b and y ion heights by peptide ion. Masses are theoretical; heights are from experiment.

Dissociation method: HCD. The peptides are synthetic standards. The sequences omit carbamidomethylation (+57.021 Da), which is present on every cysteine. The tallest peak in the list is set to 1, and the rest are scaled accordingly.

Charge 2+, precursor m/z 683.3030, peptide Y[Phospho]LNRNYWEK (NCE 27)
147.113 / 0.67 [y1] | 276.155 / 0.60 [y2] | 357.121 / 0.05 [b2] | 371.158 / 0.02 [b5++] | 448.225 / 0.02 [y6++] | 452.689 / 0.05 [b6++] | 462.235 / 0.37 [y3] | 505.246 / 0.29 [y7++] | 545.729 / 0.13 [b7++] | 561.788 / 0.08 [y8++] |
610.250 / 0.14 [b8++] | 625.298 / 0.13 [y4] | 627.265 / 0.13 [b4] | 739.341 / 0.10 [y5] | 741.308 / 0.24 [b5] | 895.442 / 0.05 [y6] | 904.371 / 0.90 [b6] | 1009.485 / 0.08 [y7] | 1090.451 / 0.95 [b7] | 1219.493 / 1.00 [b8]

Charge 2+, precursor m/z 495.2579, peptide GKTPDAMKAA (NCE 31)
161.092 / 0.12 [y2] | 186.124 / 1.00 [b2] | 287.171 / 0.45 [b3] | 289.187 / 0.13 [y3] | 352.176 / 0.17 [y7++] | 402.700 / 0.12 [y8++] | 420.228 / 0.06 [y4] | 450.734 / 0.09 [b9++] | 491.265 / 0.15 [y5] | 570.288 / 0.05 [b6] |
606.292 / 0.06 [y6] | 701.329 / 0.13 [b7] | 703.344 / 0.85 [y7] | 804.392 / 0.31 [y8]

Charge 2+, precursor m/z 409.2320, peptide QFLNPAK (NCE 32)
147.113 / 0.37 [y1] | 218.150 / 0.20 [y2] | 276.134 / 0.03 [b2] | 315.203 / 1.00 [y3] | 345.203 / 0.01 [y6++] | 389.218 / 0.02 [b3] | 429.246 / 0.29 [y4] | 503.261 / 0.04 [b4] | 542.330 / 0.24 [y5] | 671.351 / 0.01 [b6] |
689.398 / 0.06 [y6]

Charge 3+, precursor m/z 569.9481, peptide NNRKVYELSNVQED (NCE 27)
134.045 / 0.32 [y1] | 263.087 / 0.24 [y2] | 385.194 / 0.04 [b3] | 391.146 / 0.08 [y3] | 452.735 / 0.05 [b7++] | 509.277 / 0.13 [b8++] | 513.289 / 0.04 [b4] | 552.793 / 0.10 [b9++] | 609.815 / 1.00 [b10++] | 612.358 / 0.07 [b5] |
659.349 / 0.72 [b11++] | 723.378 / 0.56 [b12++] | 787.900 / 0.15 [b13++] | 904.464 / 0.04 [b7] | 1017.548 / 0.07 [b8]

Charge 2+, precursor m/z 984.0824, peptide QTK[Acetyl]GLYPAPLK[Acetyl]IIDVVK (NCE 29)
147.113 / 0.04 [y1] | 230.114 / 0.02 [b2] | 246.181 / 0.04 [y2] | 345.250 / 0.03 [y3] | 400.219 / 0.09 [b3] | 457.241 / 0.08 [b4] | 460.277 / 0.05 [y4] | 533.847 / 0.02 [y9++] | 570.325 / 0.12 [b5] | 573.361 / 0.06 [y5] |
617.892 / 0.04 [y11++] | 686.445 / 0.07 [y6] | 699.424 / 0.05 [y12++] | 733.388 / 0.09 [b6] | 856.550 / 0.04 [y7] | 901.478 / 0.02 [b8] | 1066.687 / 0.19 [y9] | 1137.724 / 0.04 [y10] | 1234.777 / 1.00 [y11] | 1397.840 / 0.25 [y12] |
1510.924 / 0.02 [y13] | 1567.946 / 0.08 [y14]

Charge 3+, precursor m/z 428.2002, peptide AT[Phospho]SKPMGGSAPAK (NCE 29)
147.113 / 0.17 [y1] | 218.150 / 0.05 [y2] | 237.140 / 0.05 [y5++] | 315.203 / 0.37 [y3] | 386.240 / 0.08 [y4] | 408.208 / 0.26 [y9++] | 472.255 / 0.08 [y10++] | 473.272 / 0.07 [y5] | 515.771 / 0.09 [y11++] | 530.293 / 0.07 [y6] |
587.315 / 0.30 [y7] | 718.355 / 0.11 [y8] | 815.408 / 1.00 [y9]

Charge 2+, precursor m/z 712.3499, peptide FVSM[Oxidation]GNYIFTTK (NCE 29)
147.113 / 0.19 [y1] | 247.144 / 0.90 [b2] | 248.160 / 0.28 [y2] | 334.176 / 0.21 [b3] | 349.208 / 0.48 [y3] | 481.212 / 0.05 [b4] | 496.277 / 0.70 [y4] | 538.233 / 0.02 [b5] | 545.766 / 0.15 [y9++] | 589.282 / 0.58 [y10++] |
609.361 / 0.28 [y5] | 638.816 / 0.08 [y11++] | 652.276 / 0.02 [b6] | 772.424 / 0.17 [y6] | 815.339 / 0.04 [b7] | 886.467 / 0.11 [y7] | 928.423 / 0.03 [b8] | 943.488 / 0.74 [y8] | 1075.492 / 0.02 [b9] | 1090.524 / 0.15 [y9] |
1177.556 / 1.00 [y10] | 1276.624 / 0.04 [y11]

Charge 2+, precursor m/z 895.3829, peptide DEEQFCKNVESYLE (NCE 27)
148.060 / 0.16 [y1] | 245.077 / 0.20 [b2] | 261.145 / 1.00 [y2] | 374.119 / 0.16 [b3] | 424.208 / 0.12 [y3] | 502.178 / 0.17 [b4] | 511.240 / 0.11 [y4] | 526.211 / 0.13 [b8++] | 575.745 / 0.29 [b9++] | 640.282 / 0.26 [y5] |
649.246 / 0.15 [b5] | 683.783 / 0.33 [b11++] | 765.314 / 0.09 [b12++] | 809.277 / 0.11 [b6] | 821.856 / 0.04 [b13++] | 853.394 / 0.02 [y7] | 937.372 / 0.04 [b7] | 981.489 / 0.06 [y8] | 1051.415 / 0.13 [b8] | 1141.519 / 0.09 [y9] |
1150.483 / 0.21 [b9] | 1279.526 / 0.16 [b10] | 1288.588 / 0.05 [y10] | 1366.558 / 0.09 [b11] | 1529.621 / 0.02 [b12]

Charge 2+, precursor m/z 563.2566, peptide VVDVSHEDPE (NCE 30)
148.060 / 0.01 [y1] | 199.144 / 0.47 [b2] | 245.113 / 0.69 [y2] | 314.171 / 0.22 [b3] | 360.140 / 0.04 [y3] | 441.204 / 0.02 [b8++] | 489.183 / 0.02 [y4] | 626.242 / 0.10 [y5] | 637.330 / 0.03 [b6] | 713.274 / 0.19 [y6] |
766.373 / 0.03 [b7] | 812.342 / 0.11 [y7] | 881.400 / 0.43 [b8] | 927.369 / 1.00 [y8] | 978.453 / 0.02 [b9] | 1026.438 / 0.19 [y9]

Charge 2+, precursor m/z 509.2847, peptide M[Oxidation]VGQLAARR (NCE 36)
175.119 / 1.00 [y1] | 247.111 / 0.17 [b2] | 386.233 / 0.40 [y7++] | 435.767 / 0.42 [y8++] | 473.294 / 0.22 [y4] | 586.378 / 0.17 [y5] | 714.437 / 0.10 [y6] | 771.458 / 0.38 [y7] | 843.451 / 0.07 [b8]

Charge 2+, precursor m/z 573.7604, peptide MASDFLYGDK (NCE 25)
147.113 / 0.02 [y1] | 203.085 / 0.43 [b2] | 262.140 / 0.02 [y2] | 290.117 / 0.05 [b3] | 319.161 / 0.09 [y3] | 405.144 / 0.04 [b4] | 472.722 / 0.01 [y8++] | 482.225 / 0.12 [y4] | 508.240 / 0.02 [y9++] | 552.212 / 0.02 [b5] |
595.309 / 0.08 [y5] | 665.296 / 0.02 [b6] | 742.377 / 0.13 [y6] | 857.404 / 0.13 [y7] | 944.436 / 1.00 [y8] | 1015.473 / 0.49 [y9]

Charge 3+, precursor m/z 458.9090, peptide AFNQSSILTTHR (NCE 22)
175.119 / 0.02 [y1] | 219.113 / 0.19 [b2] | 257.640 / 0.02 [y4++] | 314.182 / 0.03 [y5++] | 413.226 / 0.04 [y3] | 414.240 / 0.02 [y7++] | 457.756 / 0.11 [y8++] | 514.273 / 0.14 [y4] | 521.786 / 0.11 [y9++] | 578.807 / 1.00 [y10++] |
627.357 / 0.11 [y5] | 652.341 / 0.11 [y11++] | 740.441 / 0.02 [y6] | 748.362 / 0.02 [b7] | 827.473 / 0.03 [y7] | 914.505 / 0.07 [y8]